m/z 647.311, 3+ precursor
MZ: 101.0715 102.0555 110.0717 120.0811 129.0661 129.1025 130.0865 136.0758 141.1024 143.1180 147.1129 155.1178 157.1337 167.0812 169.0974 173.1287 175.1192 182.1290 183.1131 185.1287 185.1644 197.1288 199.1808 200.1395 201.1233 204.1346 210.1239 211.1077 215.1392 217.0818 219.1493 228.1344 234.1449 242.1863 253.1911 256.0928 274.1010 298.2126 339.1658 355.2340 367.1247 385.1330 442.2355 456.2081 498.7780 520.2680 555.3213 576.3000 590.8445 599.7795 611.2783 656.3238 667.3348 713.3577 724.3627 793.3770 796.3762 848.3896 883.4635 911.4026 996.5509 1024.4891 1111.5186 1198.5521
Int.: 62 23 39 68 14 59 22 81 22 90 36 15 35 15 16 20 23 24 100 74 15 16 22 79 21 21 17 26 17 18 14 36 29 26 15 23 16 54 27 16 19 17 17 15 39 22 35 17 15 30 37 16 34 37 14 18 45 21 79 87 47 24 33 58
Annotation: -
What it could be: not identified
Measured neutral mass: 1938.911 Da

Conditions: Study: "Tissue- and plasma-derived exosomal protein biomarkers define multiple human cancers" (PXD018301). Species listed for the study: Homo sapiens and Mus musculus. Sample conditions: strain: 4T1 (breast cancer cell line); material: exosomes from cell culture supernatant; extract: sequential ultracentrifugation, tryptic digest. The digesting enzyme was trypsin. Precursor fragmentation: HCD.